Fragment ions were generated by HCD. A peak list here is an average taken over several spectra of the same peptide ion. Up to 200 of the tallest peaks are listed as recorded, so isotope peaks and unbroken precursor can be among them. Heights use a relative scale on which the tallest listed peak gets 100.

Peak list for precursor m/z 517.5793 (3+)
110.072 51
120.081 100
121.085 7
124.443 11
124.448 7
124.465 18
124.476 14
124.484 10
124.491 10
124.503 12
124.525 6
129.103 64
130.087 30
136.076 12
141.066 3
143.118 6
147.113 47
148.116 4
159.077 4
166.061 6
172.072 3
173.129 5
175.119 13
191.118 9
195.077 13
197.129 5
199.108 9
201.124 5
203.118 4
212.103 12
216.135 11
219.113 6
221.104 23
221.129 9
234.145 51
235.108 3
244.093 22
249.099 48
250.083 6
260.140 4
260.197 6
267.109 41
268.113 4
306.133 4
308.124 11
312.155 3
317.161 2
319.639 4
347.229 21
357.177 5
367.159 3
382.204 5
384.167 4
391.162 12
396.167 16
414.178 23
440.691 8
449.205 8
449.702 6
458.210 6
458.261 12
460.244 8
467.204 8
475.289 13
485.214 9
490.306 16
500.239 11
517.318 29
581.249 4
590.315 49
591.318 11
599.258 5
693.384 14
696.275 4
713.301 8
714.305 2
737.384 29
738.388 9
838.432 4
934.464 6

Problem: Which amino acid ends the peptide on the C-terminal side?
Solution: K, lysine.

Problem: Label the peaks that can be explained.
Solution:
* 110.072 = Imm-H
* 120.081 = Imm-F
* 121.085 = Imm-F 13C
* 129.103 = y1-H2O
* 130.087 = y1-NH3
* 141.066 = int(GT-H2O)
* 147.113 = y1
* 148.116 = y1 13C
* 159.077 = int(GT)
* 172.072 = int(NG)
* 173.129 = int(IS-CO)
* 191.118 = int(FA-CO)
* 201.124 = int(IS)
* 216.135 = y2-H2O
* 219.113 = int(FA)
* 234.145 = y2
* 244.093 = int(DQ)
* 249.099 = b2-H2O
* 267.109 = b2
* 268.113 = b2 13C
* 319.639 = b6-H2O(2+)
* 347.229 = y3
* 357.177 = int(DQI)
* 391.162 = int(FDQ)
* 396.167 = b3-H2O
* 414.178 = b3
* 458.261 = y4-NH3
* 467.204 = b4-H2O
* 475.289 = y4
* 485.214 = b4
* 581.249 = b5-H2O
* 590.315 = y5
* 591.318 = y5 13C
* 599.258 = b5
* 696.275 = b7-NH3
* 713.301 = b7
* 714.305 = b7 13C
* 737.384 = y6
* 738.388 = y6 13C
* 838.432 = y7
* 934.464 = y9-H2O

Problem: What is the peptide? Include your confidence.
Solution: EHFANGGTFDQISK
Certainty: 99%

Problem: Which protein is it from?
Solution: Sulfate-binding protein (sbp, P0AG78), residues 315 to 328.

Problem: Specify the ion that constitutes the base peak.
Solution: Peak at m/z 120.081, assigned Imm-F: the immonium ion of phenylalanine.

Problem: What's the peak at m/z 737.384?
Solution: The peak at m/z 737.384 is y6: the last 6 residues (FDQISK), charge 1+.

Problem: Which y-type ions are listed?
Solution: y1, y2, y3, y4, y5, y6 and y7.